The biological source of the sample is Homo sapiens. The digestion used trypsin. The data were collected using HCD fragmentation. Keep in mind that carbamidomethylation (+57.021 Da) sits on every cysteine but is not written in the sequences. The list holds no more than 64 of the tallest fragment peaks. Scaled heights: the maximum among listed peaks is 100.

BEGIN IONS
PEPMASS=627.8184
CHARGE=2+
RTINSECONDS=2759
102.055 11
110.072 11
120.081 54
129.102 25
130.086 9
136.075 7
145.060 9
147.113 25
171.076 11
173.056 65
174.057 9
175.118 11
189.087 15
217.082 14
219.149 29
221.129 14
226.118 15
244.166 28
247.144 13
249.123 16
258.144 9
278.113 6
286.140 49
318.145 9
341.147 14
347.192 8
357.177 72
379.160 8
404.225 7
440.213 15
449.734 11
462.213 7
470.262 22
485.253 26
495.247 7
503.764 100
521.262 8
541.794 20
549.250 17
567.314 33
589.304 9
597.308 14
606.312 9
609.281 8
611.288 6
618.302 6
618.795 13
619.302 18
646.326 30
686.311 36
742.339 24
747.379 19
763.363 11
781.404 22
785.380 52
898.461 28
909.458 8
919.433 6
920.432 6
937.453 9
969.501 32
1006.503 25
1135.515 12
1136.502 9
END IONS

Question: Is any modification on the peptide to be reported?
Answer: Yes, carbamylation on the N-terminus.

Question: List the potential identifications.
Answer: (carb)-EIAIVHSDAEK
Match confidence: 0.99
Alternative assignments: -

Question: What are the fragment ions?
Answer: immonium E 102.055 | immonium H 110.072 | y1-18 129.102 | y1-17 130.086 | a1 145.060 | y1 147.113 | b1 173.056 | a2 258.144 | b2 286.140 | y3 347.192 | b3 357.177 | y8^2+ 449.734 | b4 470.262 | y9^2+ 485.253 | y10^2+ 541.794 | y5 549.250 | precursor-17^2+ 619.302 | y6 686.311 | y7 785.380 | y8 898.461 | y9 969.501